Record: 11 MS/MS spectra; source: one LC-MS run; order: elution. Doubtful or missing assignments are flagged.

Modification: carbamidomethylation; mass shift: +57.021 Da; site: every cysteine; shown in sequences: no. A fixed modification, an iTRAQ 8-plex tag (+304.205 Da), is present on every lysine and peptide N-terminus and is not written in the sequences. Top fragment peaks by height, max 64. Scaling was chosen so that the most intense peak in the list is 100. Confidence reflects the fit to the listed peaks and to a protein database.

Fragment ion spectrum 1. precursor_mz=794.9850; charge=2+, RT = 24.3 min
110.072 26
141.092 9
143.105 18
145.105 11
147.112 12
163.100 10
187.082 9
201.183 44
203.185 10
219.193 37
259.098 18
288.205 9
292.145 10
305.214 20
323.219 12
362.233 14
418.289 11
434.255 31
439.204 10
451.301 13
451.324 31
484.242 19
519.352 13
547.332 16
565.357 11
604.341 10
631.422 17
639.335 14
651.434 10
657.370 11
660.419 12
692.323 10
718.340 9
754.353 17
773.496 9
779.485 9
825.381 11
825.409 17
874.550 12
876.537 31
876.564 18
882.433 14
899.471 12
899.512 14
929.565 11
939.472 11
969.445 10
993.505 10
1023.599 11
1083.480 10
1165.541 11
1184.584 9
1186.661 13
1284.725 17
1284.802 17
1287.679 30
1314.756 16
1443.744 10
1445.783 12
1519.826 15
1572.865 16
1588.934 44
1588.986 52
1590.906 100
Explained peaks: [(451.324, "y1 +K"), (929.565, "y5"), (434.255, "b1 +E"), (547.332, "b2 +L"), (660.419, "b3 +I"), (773.496, "b4 +L"), (874.550, "b5 +T"), (519.352, "a2")]
Plausible peptides:
1) ELILTTYK	moderate

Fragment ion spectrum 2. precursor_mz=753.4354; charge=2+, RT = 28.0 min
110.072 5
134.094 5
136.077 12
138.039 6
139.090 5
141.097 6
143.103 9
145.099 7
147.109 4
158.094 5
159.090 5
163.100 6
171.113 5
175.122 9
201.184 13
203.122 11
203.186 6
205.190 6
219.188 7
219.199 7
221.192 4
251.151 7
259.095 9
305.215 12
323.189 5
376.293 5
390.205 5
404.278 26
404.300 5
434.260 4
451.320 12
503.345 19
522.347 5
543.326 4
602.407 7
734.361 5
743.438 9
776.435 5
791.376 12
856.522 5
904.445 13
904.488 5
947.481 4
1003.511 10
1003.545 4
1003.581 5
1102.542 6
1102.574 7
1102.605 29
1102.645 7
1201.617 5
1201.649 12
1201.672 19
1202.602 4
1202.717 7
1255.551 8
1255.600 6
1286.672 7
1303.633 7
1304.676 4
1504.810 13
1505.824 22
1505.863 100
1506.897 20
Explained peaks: [(175.122, "y1 +R"), (390.205, "y4 +AGS"), (734.361, "y7 +TGW"), (791.376, "y8 +G"), (1003.545, "y10 +VL"), (1102.605, "y11 +V"), (404.278, "b1 +V"), (503.345, "b2 +V"), (602.407, "b3 +V"), (158.094, "y1-NH3"), (376.293, "a1"), (1505.863, "p"), (159.090, "immonium W")]
Plausible peptides:
1) VVVLGTGWAGSR	high
PTMs: only the fixed ones

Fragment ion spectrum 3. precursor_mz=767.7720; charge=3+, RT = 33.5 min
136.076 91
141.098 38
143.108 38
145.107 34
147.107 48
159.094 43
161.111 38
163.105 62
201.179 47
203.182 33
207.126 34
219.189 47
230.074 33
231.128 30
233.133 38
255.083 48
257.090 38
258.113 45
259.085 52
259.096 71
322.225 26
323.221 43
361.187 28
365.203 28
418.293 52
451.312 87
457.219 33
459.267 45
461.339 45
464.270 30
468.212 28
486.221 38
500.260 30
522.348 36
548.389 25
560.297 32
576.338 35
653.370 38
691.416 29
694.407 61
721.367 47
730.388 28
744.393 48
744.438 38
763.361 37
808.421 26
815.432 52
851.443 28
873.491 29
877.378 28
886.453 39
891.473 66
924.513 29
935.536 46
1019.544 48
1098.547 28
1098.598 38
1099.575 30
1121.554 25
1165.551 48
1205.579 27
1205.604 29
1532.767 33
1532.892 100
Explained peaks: nothing assigned
Plausible peptides: no peptide assigned

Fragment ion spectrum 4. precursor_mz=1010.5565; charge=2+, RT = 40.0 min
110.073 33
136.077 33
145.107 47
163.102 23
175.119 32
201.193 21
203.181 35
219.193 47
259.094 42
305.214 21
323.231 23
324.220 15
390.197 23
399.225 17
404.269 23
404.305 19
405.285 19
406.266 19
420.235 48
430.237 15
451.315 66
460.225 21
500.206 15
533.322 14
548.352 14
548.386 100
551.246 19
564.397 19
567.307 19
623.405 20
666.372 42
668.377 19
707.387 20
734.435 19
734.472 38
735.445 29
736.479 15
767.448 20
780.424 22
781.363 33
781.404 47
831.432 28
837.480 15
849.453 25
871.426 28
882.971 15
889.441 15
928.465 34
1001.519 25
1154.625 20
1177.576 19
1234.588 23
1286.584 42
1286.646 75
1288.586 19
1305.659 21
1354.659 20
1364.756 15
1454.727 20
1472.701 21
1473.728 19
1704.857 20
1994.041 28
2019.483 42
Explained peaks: [(451.315, "y1 +K"), (420.235, "b1 +D"), (567.307, "b2 +F"), (666.372, "b3 +V"), (781.404, "b4 +D"), (928.465, "b5 +F"), (1286.646, "b9"), (1472.701, "b10 +W"), (1001.519, "p-H2O(2+)")]
Plausible peptides:
1) DFVDFGSVDWPK	high
PTMs: only the fixed ones

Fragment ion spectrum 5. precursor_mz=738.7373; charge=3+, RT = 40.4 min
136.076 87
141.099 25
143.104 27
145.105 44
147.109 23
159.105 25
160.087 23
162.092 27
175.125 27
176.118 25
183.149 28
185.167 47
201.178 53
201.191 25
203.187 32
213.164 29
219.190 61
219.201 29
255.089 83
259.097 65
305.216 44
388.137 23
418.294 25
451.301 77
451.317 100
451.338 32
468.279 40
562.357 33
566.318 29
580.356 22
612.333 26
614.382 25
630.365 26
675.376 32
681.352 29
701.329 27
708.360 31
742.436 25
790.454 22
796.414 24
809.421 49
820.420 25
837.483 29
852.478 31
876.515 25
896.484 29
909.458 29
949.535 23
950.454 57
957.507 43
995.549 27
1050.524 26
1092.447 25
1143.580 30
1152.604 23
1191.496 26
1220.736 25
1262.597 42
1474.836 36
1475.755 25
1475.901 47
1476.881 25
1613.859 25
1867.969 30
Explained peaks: nothing assigned
Plausible peptides: unassigned

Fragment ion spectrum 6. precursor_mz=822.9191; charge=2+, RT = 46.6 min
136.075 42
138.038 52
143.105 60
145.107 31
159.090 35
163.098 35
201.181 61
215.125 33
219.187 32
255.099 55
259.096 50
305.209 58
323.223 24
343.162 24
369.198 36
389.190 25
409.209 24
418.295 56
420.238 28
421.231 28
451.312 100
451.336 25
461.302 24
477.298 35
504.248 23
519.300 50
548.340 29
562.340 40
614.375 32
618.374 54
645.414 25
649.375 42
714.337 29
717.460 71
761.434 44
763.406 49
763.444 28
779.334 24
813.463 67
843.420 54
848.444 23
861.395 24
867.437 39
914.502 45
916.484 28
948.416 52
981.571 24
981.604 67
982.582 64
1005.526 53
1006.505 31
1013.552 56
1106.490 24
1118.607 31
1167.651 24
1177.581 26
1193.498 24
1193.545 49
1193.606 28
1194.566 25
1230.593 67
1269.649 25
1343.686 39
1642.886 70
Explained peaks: nothing assigned
Plausible peptides: none found

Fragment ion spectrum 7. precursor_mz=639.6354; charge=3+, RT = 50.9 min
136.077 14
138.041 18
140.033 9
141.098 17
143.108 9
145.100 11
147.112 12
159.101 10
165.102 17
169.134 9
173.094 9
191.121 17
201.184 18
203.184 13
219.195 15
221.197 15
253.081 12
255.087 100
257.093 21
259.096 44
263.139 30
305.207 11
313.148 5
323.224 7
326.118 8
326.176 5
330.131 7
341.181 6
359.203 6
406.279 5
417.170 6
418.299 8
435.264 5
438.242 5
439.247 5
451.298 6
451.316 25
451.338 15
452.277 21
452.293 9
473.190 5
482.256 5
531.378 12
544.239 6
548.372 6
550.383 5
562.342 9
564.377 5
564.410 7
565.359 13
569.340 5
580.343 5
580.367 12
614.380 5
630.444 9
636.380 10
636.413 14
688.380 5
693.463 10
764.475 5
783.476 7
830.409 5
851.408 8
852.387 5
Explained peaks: nothing assigned
Plausible peptides: unknown

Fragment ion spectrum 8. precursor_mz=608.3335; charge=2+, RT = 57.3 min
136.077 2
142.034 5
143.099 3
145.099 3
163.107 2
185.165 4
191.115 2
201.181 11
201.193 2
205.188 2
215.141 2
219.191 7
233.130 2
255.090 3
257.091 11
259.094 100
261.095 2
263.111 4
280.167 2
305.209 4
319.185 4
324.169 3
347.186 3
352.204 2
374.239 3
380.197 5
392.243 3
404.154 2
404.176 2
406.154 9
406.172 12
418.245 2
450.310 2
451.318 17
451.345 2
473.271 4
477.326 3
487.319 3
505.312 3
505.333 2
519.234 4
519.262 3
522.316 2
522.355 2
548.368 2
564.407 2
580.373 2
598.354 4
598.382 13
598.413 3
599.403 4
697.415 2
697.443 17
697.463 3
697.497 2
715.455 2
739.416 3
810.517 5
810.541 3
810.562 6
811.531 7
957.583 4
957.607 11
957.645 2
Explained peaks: nothing assigned
Plausible peptides: unidentified

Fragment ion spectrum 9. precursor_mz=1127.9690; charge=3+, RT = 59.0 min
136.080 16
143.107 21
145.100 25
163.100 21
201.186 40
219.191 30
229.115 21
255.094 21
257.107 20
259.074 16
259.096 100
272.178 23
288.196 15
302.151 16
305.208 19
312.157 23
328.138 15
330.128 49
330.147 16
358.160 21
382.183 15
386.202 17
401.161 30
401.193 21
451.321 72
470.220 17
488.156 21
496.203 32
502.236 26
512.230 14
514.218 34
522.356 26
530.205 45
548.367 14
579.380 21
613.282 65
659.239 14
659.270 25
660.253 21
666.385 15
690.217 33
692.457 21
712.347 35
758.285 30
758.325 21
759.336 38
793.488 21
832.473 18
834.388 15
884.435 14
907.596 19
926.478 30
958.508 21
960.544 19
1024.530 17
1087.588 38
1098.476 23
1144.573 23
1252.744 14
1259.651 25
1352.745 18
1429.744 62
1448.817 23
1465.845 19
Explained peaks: nothing assigned
Plausible peptides: unidentified

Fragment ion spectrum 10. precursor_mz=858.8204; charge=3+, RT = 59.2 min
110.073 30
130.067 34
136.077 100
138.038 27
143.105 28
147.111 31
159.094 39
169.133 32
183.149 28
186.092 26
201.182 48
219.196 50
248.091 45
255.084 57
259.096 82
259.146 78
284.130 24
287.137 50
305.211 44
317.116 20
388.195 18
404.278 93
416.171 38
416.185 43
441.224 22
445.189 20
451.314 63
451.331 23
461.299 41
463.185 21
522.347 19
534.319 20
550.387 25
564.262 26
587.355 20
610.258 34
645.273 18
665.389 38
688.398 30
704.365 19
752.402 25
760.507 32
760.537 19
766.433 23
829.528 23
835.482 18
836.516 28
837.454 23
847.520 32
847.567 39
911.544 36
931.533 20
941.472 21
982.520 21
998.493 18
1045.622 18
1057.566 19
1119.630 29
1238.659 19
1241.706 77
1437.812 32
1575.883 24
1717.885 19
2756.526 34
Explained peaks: [(829.528, "y7"), (1241.706, "y11"), (1437.812, "y13 +PV"), (404.278, "b1 +V"), (665.389, "b3 +FN"), (835.482, "b5 +LG"), (287.137, "y2-NH3"), (931.533, "b6-H2O"), (1119.630, "b8-H2O"), (305.211, "intact tag")]
Plausible peptides:
1) VFNLGNTSPVPVSELVSILER	moderate

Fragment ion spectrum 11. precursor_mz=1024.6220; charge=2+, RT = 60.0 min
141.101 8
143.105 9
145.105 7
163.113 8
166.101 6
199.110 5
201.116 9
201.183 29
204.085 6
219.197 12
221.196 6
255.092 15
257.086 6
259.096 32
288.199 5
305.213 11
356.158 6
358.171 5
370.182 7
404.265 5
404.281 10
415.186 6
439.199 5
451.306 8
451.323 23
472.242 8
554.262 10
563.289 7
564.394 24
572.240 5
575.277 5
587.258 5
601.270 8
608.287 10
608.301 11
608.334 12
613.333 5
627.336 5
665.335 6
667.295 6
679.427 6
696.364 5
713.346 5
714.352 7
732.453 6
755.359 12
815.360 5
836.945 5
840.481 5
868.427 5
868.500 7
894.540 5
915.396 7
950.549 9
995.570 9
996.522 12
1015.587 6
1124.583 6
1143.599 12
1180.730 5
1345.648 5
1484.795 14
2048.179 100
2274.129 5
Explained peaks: [(451.323, "y1 +K"), (564.394, "y2 +L"), (679.427, "y3 +D"), (1180.730, "y7"), (996.522, "b6"), (1143.599, "b7 +F"), (1484.795, "b10 +LLD"), (1015.587, "p-H2O(2+)"), (2048.179, "p"), (305.213, "intact tag")]
Plausible peptides:
1) STDFLQFLLDLK	high
PTMs: only the fixed ones | Protein's organism: Arachis hypogaea

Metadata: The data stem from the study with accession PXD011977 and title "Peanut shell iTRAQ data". The analysed material came from Arachis hypogaea. Conditions of this sample: run type: fraction series; material: shell; extract: high-pH reversed-phase peptide fraction; itraq channels: mixed treatment conditions. The proteins underwent trypsin digestion. MS instrument: TripleTOF 5600.